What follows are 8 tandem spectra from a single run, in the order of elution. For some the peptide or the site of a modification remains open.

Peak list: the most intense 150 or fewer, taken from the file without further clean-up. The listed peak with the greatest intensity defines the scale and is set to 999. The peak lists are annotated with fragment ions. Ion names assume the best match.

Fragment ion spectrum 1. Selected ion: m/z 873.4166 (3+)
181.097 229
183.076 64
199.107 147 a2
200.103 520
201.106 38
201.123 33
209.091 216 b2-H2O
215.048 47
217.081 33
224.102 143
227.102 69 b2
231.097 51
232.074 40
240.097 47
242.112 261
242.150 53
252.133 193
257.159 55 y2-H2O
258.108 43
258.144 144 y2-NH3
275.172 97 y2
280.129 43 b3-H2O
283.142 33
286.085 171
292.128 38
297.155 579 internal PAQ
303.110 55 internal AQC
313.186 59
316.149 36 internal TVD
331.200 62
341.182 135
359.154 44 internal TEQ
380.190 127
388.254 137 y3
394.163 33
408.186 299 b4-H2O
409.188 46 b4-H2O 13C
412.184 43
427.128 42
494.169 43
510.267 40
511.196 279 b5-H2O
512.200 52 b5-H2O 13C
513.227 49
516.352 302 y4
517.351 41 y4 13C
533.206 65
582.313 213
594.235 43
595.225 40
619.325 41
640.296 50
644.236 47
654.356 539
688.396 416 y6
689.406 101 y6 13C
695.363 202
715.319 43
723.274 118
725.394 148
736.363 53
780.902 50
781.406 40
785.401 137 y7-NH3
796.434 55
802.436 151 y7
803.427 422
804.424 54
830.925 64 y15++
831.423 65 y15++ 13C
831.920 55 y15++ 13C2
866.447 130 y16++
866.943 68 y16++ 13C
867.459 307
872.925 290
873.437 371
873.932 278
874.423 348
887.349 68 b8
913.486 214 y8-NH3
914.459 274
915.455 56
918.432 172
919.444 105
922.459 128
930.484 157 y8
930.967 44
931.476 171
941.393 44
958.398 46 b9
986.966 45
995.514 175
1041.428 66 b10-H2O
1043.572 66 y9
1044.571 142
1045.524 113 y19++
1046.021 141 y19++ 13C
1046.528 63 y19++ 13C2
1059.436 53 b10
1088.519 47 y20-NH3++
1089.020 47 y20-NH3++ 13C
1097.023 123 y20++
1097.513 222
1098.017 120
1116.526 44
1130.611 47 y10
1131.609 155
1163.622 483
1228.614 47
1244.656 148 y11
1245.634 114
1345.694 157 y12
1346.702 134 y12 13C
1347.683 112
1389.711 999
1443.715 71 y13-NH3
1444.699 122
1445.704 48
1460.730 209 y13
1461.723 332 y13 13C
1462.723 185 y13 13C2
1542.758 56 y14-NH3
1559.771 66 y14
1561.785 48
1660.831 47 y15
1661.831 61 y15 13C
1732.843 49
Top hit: EPAQCTEQATVDTNSLQNGDKLQK, probability 99%
Mods: none | Calculated mass: 2617.2290 Da | Precursor error: -0.4 ppm | Observed mass: 2617.228 Da

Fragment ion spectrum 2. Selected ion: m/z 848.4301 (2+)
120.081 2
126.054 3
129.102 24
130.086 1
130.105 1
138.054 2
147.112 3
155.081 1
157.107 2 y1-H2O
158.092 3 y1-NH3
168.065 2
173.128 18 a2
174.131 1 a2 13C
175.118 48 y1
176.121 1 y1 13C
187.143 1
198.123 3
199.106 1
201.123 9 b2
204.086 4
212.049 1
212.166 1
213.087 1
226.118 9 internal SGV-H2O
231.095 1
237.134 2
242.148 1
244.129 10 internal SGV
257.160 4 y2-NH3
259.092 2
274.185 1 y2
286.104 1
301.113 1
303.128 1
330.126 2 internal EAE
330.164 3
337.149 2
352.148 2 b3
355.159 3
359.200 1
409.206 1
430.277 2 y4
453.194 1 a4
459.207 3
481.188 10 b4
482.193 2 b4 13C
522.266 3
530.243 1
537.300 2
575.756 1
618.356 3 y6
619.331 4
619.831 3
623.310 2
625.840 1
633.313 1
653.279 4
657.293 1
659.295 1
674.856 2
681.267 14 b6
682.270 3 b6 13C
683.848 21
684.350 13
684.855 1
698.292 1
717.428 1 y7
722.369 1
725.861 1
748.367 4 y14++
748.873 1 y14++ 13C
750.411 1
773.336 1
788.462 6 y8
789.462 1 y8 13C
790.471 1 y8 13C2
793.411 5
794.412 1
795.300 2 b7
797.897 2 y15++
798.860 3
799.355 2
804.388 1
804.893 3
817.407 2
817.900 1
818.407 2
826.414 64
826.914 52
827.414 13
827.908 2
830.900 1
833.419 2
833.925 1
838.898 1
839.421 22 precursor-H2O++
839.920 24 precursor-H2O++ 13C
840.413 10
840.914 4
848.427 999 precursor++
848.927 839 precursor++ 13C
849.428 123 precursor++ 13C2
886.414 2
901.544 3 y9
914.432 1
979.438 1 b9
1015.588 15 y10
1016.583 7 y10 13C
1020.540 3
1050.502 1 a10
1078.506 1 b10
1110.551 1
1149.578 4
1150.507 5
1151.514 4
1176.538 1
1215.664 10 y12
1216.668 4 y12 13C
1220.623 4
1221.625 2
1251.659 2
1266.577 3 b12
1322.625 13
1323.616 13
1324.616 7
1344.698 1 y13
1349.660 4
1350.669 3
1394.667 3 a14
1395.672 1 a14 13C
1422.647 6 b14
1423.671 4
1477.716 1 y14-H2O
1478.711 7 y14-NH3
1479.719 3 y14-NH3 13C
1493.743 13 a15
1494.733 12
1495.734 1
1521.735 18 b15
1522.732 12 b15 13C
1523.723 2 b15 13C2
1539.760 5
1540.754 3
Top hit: TVEEAENIAVTSGVVR with a sodium ion in place of a proton (+21.982 Da); the site is not settled, probability 90%
Observed mass: 1694.846 Da

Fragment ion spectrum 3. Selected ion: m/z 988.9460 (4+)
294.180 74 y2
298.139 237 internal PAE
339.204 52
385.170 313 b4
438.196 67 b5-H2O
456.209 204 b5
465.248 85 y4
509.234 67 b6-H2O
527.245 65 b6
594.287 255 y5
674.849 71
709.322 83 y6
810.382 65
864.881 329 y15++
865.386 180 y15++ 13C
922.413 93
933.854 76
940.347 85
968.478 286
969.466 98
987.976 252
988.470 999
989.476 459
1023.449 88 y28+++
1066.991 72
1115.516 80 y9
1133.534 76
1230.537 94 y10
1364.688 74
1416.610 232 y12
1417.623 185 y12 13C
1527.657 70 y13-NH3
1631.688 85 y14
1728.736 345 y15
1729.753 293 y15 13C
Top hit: SPAEAATALAS(ph)PKSEAASVSTTNPSQGEDFKMDEGNFK with an M+2 precursor, probability 45%; SPAEAATALASPKSEAAS(ph)VSTTNPSQGEDFKMDEGNFK with an M+2 precursor, probability 15%; SPAEAATALASPKSEAASVS(ph)TTNPSQGEDFKMDEGNFK with an M+2 precursor, probability 10%; SPAEAATALASPKS(ph)EAASVSTTNPSQGEDFKMDEGNFK with an M+2 precursor, probability 10%
These differ only in where the modification sits.
Observed mass: 3951.755 Da (M+2 peak)

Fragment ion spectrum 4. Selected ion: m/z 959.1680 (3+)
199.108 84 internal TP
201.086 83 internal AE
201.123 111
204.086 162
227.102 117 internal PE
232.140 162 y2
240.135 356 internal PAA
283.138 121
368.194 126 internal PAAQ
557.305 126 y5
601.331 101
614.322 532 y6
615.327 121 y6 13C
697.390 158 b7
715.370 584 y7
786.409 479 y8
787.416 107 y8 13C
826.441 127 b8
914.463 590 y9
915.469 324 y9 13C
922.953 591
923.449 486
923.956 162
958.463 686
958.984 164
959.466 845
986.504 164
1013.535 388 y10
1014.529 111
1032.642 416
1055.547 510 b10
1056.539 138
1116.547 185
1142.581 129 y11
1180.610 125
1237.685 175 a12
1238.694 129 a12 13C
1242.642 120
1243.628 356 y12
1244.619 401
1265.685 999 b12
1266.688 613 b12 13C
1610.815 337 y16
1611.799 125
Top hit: RAEGLGLEQTPLPAAQTQ(deam)VQATGPEVGR, probability 85%
Mods: deamidation on Q18 | Calculated mass: 2874.4835 Da | Precursor error: -0.5 ppm | Observed mass: 2874.482 Da

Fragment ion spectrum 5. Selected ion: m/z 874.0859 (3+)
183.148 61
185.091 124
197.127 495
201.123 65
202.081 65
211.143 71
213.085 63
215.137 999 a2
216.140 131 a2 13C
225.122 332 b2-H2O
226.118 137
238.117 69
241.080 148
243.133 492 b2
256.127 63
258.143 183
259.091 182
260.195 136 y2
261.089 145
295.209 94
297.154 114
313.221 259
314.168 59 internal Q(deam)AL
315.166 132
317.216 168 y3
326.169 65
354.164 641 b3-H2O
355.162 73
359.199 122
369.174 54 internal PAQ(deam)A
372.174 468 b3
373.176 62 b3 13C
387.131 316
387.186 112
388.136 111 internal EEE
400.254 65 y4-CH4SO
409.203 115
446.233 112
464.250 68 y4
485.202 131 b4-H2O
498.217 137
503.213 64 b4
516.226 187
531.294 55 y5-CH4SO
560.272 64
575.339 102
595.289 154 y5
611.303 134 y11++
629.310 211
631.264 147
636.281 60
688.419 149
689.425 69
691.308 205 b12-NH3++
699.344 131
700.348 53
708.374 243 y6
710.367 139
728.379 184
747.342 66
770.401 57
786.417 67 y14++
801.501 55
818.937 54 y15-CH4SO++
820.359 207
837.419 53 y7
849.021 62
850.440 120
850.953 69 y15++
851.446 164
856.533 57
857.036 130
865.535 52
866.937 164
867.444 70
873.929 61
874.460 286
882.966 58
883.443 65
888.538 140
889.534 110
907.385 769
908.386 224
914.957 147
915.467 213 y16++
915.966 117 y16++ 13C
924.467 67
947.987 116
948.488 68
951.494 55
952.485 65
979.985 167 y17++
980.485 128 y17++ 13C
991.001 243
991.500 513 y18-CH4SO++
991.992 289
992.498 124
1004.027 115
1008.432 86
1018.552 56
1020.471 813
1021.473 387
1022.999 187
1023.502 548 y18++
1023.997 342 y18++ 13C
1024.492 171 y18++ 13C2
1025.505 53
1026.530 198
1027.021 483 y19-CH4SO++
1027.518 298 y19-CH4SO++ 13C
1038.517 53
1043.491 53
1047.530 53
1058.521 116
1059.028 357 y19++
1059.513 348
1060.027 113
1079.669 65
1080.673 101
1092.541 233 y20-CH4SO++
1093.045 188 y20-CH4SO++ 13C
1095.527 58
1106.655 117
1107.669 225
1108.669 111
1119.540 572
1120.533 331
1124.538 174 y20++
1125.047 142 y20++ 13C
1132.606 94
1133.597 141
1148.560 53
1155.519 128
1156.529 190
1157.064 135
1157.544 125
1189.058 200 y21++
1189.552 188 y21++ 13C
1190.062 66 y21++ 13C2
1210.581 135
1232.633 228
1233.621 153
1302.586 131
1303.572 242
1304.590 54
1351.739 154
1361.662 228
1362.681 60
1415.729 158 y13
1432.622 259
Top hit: EIEMASEEERPPAQ(deam)ALEIMM(ox)GLK with an M+1 precursor, probability 45%; EIEMASEEERPPAQALEIMM(ox)GLK with an M+2 precursor, probability 40%
A deamidated peptide is hard to tell from a heavier isotope of the unmodified one.
Observed mass: 2619.236 Da (M+1 peak)

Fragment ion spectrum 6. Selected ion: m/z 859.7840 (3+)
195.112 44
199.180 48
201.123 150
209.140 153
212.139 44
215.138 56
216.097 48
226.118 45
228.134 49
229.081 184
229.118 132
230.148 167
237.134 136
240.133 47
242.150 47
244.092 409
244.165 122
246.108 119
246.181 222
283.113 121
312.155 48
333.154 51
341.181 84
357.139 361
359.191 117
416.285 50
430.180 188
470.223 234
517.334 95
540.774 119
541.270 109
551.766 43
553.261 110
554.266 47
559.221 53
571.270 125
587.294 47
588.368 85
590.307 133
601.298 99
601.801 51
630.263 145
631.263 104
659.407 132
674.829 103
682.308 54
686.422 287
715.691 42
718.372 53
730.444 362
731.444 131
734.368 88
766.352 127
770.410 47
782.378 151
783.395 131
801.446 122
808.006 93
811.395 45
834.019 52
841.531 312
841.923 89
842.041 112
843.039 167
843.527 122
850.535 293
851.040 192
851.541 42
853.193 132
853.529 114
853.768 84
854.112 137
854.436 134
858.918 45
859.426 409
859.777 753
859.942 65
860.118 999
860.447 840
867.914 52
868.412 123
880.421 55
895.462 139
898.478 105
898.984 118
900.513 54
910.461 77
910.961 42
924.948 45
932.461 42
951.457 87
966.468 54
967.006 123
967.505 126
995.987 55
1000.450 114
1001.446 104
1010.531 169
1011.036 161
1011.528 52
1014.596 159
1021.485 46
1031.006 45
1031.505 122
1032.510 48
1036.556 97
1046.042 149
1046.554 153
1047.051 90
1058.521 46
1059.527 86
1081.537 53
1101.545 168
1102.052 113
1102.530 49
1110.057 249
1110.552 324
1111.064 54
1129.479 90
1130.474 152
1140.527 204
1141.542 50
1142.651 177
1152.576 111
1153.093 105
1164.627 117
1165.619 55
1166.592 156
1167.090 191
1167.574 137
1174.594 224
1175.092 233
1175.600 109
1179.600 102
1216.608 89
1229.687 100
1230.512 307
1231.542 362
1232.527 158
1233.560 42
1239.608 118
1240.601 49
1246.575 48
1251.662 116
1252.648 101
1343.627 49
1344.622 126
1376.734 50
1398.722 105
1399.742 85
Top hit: not identified
Observed mass: 2576.330 Da

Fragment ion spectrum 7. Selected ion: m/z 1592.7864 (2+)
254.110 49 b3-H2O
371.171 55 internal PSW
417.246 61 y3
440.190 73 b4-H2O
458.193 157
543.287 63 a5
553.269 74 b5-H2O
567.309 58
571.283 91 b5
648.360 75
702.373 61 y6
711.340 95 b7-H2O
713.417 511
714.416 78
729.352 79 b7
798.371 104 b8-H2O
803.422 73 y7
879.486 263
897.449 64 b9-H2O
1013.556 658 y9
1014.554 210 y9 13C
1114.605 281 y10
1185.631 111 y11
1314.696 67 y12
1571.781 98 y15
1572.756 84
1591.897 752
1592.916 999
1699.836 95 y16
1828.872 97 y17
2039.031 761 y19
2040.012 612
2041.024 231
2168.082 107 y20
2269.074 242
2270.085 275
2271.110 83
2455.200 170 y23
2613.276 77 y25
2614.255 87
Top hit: SPSWISASVTEPLEQGEAEATPLTGEVLER with an M+1 precursor, probability 90%
Mods: none | Calculated mass: 3182.5619 Da | Observed mass: 3183.558 Da (M+1 peak)

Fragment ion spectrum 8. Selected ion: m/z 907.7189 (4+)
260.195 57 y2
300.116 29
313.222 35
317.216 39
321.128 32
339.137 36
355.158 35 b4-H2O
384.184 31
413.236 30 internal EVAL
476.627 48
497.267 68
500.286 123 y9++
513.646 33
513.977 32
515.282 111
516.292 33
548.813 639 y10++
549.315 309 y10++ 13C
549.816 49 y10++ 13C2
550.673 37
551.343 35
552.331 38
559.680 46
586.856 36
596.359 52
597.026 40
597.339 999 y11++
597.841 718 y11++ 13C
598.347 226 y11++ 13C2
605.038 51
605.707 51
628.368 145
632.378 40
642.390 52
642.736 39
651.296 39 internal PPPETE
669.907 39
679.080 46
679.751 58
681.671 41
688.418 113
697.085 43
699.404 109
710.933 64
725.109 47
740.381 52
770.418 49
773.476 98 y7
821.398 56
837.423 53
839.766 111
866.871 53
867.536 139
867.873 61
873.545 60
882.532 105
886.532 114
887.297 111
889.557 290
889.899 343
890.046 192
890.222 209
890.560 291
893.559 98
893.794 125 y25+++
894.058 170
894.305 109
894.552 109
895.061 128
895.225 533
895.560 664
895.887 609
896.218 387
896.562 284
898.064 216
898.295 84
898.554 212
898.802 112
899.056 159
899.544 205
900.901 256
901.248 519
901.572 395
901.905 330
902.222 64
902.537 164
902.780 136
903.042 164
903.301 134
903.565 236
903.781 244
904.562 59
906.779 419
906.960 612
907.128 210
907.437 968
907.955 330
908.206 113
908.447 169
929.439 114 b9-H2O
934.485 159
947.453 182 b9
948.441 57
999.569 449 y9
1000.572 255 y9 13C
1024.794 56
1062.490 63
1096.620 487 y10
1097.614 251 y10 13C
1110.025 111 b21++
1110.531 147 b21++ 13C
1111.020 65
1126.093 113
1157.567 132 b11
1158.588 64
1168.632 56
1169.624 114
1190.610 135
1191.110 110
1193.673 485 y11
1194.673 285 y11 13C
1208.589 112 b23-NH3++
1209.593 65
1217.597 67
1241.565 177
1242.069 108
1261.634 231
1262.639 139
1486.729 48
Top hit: EVGSLKDMSPLSETEMALGKDLTPPPETEVALIK with an M+2 precursor, probability 90%
Mods: none | Calculated mass: 3624.8518 Da | Observed mass: 3626.846 Da (M+2 peak)

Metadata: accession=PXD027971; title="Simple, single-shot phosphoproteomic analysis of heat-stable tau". Species listed for the study: Macaca mulatta and Rattus norvegicus. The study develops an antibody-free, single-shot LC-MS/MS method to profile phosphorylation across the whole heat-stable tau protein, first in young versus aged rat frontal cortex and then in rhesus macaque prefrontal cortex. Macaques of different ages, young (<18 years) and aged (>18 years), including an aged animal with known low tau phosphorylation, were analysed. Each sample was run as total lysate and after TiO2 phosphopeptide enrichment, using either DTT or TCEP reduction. Digested with trypsin. The instrument was Q Exactive.